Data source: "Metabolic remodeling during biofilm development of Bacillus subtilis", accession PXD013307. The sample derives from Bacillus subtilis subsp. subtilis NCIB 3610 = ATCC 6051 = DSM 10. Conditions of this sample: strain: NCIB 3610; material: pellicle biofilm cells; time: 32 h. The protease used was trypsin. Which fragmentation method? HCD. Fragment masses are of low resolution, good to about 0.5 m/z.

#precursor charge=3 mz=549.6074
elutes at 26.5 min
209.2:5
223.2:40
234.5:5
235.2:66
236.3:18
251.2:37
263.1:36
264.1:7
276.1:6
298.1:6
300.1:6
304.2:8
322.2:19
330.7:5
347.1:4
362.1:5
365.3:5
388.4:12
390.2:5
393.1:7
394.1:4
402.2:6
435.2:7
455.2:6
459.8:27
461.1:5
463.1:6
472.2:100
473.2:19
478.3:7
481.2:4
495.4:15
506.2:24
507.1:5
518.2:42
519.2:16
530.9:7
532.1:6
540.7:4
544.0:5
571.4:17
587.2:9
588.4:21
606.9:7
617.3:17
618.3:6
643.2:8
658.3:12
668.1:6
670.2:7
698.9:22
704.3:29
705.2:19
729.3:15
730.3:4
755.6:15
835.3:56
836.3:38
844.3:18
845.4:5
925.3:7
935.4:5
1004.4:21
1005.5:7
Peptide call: HLAIAHC[Carbamidomethyl]DAADPISR
Estimated probability: 0.99
Chemical formula: C69H111N23O22S | Calculated mass: 1645.7995 Da | Error: +0.5 ppm | Bond coverage: 10 of 14 | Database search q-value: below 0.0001 | Organism: Bacillus subtilis | Measured neutral mass: 1645.800 Da | Order taken from the database: A3-I4, P12-R15
Assigned peaks: 472.2 y4 | 587.2 y5 | 658.3 y6 | 729.3 y7 | 365.3 y7++ | 844.3 y8 | 1004.4 y9 | 571.4 y10++ | 606.9 y11++ | 698.9 y13++ | 755.6 y14++ | 251.2 b2 | 435.2 b4 | 506.2 b5 | 643.2 b6 | 402.2 b7++ | 459.8 b8++ | 495.4 b9++ | 530.9 b10++ | 588.4 b11++ | 455.2 y4-NH3 | 304.2 b3-H2O | 223.2 a2 | 478.3 a5 | 322.2 b6++ or b3 | 473.2 y4 isotope | 507.1 b5 isotope | 730.3 y7 isotope | 845.4 y8 isotope | 1005.5 y9 isotope